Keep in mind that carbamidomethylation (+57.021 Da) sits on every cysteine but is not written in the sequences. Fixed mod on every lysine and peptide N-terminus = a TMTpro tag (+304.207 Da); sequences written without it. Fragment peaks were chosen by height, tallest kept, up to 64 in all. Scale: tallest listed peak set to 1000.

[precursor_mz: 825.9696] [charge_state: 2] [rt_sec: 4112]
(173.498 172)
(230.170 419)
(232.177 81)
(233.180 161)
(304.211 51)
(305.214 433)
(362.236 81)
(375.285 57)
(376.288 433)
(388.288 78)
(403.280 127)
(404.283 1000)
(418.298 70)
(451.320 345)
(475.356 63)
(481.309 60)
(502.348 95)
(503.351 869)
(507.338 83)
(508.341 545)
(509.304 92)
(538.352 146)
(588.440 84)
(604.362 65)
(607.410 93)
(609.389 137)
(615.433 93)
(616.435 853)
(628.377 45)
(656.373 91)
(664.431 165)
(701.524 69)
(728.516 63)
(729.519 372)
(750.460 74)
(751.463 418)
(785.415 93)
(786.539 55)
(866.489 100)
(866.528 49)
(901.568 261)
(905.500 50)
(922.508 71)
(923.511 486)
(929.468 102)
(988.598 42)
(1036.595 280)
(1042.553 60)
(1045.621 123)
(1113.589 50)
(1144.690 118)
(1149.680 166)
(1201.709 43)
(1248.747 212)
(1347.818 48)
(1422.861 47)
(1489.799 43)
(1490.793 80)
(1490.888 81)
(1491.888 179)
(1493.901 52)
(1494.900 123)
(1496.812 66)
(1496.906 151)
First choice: GFFEGSIASK (90%)
Modified residues: only the fixed ones
Formula: C64[13C]14H121N13[15N]4O21
Calculated mass: 1649.9274 Da
Precursor error: -1.7 ppm
Intensity explained: 16%
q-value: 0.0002
Protein match: Coatomer subunit alpha (Copa, G3V6T1)
Residues the ladder does not order: G5-S6
Interpreted peaks:
451.320: y1
538.352: y2
609.389: y3
866.528: y6
362.236: b1
509.304: b2
656.373: b3
785.415: b4
929.468: b6
1042.553: b7
1113.589: b8
481.309: a2
628.377: a3
305.214: intact tag

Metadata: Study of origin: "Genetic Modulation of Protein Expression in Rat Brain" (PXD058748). The sample derives from Rattus norvegicus. Sample conditions: material: whole brain. The digesting enzyme was trypsin. Tandem mass spectra were obtained on Orbitrap Fusion by means of HCD fragmentation.